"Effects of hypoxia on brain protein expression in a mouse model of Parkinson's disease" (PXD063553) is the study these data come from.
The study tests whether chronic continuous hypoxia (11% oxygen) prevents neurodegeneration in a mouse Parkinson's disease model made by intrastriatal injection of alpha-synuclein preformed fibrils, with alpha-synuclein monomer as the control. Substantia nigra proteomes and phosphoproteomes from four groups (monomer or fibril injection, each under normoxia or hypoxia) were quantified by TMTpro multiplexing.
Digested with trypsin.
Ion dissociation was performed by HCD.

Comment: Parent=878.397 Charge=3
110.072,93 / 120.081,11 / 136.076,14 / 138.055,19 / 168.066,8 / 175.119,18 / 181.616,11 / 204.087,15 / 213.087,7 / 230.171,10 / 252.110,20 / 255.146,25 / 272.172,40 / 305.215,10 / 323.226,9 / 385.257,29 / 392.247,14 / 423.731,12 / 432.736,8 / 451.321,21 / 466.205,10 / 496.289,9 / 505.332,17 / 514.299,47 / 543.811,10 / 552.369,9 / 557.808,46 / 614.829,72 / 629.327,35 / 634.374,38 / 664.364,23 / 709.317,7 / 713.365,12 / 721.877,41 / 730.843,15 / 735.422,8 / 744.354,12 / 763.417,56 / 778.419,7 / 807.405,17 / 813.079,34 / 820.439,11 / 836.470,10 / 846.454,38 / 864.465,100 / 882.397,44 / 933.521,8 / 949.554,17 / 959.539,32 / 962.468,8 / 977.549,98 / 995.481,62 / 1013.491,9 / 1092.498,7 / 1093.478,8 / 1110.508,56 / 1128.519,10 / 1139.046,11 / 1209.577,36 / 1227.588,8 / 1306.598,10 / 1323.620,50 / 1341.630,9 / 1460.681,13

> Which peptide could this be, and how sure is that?
(tmtpro)-SLEETLHNVDLS(ph)S(ph)DDELPR
Chance of being right: 99%

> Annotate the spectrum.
{"immonium H": 110.072, "y1": 175.119, "int HN": 252.110, "y2-NH3": 255.146, "y2": 272.172, "intact tag": 305.215, "y3": 385.257, "b1": 392.247, "int HNVD": 466.205, "y4-H2O": 496.289, "b2": 505.332, "y4": 514.299, "b7++": 557.808, "b8++": 614.829, "y5": 629.327, "b3": 634.374, "b9++": 664.364, "b10-NH3++": 713.365, "b10++": 721.877, "a4": 735.422, "y6": 744.354, "b4": 763.417, "b11++": 778.419, "a5": 836.470, "b5-H2O": 846.454, "b5": 864.465, "a6": 949.554, "b6-H2O": 959.539, "b6": 977.549}